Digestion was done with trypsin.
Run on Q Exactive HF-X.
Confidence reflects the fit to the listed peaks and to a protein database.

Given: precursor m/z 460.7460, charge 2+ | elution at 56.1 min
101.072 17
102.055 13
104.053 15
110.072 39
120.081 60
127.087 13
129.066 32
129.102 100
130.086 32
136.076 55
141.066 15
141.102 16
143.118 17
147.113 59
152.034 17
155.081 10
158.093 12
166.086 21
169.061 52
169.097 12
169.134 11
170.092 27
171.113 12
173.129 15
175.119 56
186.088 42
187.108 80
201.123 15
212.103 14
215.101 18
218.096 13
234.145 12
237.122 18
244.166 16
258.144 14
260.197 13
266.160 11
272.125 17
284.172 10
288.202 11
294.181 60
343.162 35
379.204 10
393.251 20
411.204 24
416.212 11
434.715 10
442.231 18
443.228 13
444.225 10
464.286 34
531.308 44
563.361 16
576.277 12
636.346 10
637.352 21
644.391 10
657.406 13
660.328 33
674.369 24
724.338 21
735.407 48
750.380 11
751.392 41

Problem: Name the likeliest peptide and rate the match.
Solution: GQGDVAVFK
Estimated confidence: 0.99

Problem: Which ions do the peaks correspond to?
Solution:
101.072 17 imm Q
102.055 13 n/a
104.053 15 n/a
110.072 39 n/a
120.081 60 imm F
127.087 13 n/a
129.066 32 n/a
129.102 100 y(1)-H2O
130.086 32 y(1)-NH3
136.076 55 n/a
141.066 15 n/a
141.102 16 n/a
143.118 17 n/a
147.113 59 y(1)
152.034 17 n/a
155.081 10 n/a
158.093 12 a(2)
166.086 21 n/a
169.061 52 b(2)-NH3
169.097 12 n/a
169.134 11 n/a
170.092 27 n/a
171.113 12 n/a
173.129 15 n/a
175.119 56 n/a
186.088 42 b(2)
187.108 80 n/a
201.123 15 n/a
212.103 14 n/a
215.101 18 n/a
218.096 13 n/a
234.145 12 n/a
237.122 18 n/a
244.166 16 n/a
258.144 14 n/a
260.197 13 n/a
266.160 11 n/a
272.125 17 int GDV
284.172 10 n/a
288.202 11 n/a
294.181 60 y(2)
343.162 35 int GDVA
379.204 10 n/a
393.251 20 y(3)
411.204 24 n/a
416.212 11 n/a
434.715 10 n/a
442.231 18 n/a
443.228 13 n/a
444.225 10 n/a
464.286 34 y(4)
531.308 44 n/a
563.361 16 y(5)
576.277 12 n/a
636.346 10 n/a
637.352 21 n/a
644.391 10 n/a
657.406 13 n/a
660.328 33 n/a
674.369 24 n/a
724.338 21 n/a
735.407 48 y(7)
750.380 11 n/a
751.392 41 n/a

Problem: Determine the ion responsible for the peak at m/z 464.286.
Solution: That's y(4) at m/z 464.286, in other words the last 4 residues (AVFK), charge 1+.

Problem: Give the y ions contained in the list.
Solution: y1, y2, y3, y4, y5 and y7.

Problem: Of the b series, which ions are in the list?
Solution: b2.

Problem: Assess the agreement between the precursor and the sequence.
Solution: The error is +1.2 ppm relative to the theoretical m/z of 460.7454.